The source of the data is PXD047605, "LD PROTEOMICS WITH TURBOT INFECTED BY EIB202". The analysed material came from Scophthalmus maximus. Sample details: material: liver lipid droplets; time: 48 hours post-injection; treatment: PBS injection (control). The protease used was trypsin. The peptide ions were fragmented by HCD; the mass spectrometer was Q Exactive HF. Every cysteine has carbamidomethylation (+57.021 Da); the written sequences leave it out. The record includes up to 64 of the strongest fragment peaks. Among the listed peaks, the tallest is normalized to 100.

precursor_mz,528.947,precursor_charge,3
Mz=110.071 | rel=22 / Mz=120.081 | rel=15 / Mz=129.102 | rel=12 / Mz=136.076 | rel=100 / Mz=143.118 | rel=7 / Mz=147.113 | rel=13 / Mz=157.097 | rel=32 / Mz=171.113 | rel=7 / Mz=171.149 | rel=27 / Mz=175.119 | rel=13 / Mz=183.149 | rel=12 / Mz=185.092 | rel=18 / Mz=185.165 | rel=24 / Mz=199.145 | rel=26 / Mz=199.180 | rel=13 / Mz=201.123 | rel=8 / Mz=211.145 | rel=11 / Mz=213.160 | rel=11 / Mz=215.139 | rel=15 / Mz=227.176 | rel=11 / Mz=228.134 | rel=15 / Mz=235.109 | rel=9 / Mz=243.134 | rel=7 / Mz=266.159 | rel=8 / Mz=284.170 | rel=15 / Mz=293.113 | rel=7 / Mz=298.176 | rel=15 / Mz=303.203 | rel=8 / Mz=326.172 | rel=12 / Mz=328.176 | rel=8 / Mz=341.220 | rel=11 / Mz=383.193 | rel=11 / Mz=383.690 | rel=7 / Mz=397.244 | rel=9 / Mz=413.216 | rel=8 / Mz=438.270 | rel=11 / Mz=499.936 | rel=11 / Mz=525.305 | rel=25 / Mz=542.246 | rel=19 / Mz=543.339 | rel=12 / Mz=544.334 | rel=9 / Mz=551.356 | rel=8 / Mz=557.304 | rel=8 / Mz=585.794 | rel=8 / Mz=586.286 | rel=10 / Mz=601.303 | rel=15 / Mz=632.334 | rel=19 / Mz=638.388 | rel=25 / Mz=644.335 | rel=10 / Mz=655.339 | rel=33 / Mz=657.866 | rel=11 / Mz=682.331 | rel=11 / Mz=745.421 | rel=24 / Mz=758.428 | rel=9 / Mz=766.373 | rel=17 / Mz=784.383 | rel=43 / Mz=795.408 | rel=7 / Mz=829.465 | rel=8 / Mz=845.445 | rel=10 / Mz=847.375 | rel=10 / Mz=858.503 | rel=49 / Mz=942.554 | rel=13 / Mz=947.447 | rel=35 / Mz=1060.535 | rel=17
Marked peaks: {"110.071": "imm H", "129.102": "y1-H2O", "136.076": "imm Y", "147.113": "y1", "157.097": "a2", "183.149": "internal PL-CO", "185.092": "b2", "185.165": "internal LV-CO", "211.145": "internal PL", "213.160": "internal LV", "215.139": "internal EL-CO", "228.134": "internal VQ", "243.134": "internal EL", "266.159": "y2-H2O", "284.170": "y2", "293.113": "internal YE", "298.176": "b3", "328.176": "y5²⁺", "341.220": "internal LVQ", "383.690": "y6-H2O²⁺", "397.244": "b4", "413.216": "y3", "438.270": "internal PLVQ", "499.936": "y12³⁺", "525.305": "b5", "551.356": "internal PLVQI", "585.794": "y9-H2O²⁺", "586.286": "y9-NH3²⁺", "638.388": "b6", "644.335": "y10²⁺", "655.339": "y5", "766.373": "y6-H2O", "784.383": "y6", "947.447": "y7", "1060.535": "y8"}
Possible sequences:
1. SPLVQIYELEEHK (0.99)
PTMs: none; Molecular formula: C72H113N17O23; Theoretical neutral mass: 1583.8195 Da; Intensity explained: 61%; Cleavages seen: 11 of 12; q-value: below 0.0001; Precursor neutral mass: 1583.819 Da